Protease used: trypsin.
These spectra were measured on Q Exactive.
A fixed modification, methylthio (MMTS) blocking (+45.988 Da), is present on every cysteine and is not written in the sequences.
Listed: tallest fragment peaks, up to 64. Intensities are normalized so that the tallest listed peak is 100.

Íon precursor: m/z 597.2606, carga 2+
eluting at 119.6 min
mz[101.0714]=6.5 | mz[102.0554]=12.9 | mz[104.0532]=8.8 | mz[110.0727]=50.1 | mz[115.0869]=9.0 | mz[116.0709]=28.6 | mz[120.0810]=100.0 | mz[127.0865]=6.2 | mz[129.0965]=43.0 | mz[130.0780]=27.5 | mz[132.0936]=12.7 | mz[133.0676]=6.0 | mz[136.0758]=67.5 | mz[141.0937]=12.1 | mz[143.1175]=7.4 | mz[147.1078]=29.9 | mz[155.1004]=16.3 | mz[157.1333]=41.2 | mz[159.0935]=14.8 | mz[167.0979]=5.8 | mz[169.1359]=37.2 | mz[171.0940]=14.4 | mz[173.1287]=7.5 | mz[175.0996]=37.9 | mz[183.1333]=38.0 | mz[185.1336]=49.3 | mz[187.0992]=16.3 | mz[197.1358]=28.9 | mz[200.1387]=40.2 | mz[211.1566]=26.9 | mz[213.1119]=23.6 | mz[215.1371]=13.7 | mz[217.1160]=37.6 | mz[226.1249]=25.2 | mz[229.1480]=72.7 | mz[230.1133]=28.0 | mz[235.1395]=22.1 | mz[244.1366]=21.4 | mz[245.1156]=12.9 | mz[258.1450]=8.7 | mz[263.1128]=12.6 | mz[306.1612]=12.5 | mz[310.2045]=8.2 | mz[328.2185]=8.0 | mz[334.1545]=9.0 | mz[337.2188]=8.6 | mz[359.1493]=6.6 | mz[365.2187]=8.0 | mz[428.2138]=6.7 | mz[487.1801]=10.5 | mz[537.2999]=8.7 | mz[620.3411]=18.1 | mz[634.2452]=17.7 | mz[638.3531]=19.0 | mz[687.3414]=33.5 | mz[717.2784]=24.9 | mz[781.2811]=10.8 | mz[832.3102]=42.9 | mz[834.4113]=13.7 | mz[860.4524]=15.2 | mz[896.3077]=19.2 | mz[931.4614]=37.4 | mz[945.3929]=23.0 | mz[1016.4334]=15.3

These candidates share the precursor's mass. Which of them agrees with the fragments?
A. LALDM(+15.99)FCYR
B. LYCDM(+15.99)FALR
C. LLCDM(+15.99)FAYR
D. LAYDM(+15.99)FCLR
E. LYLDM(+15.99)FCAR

A, i.e. LALDM(+15.99)FCYR. Matched b and y ion counts: 4 for A, 0 for B, 0 for C, 0 for D and 0 for E.

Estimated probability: 99%
Annotation: {"imm(M)": 104.0532, "imm(F)": 120.0810, "imm(Y)": 136.0758, "a2": 157.1333, "y3": 487.1801, "y4": 634.2452, "y5": 781.2811, "y6-64": 832.3102, "y6": 896.3077, "y7-64": 945.3929, "y8-64": 1016.4334}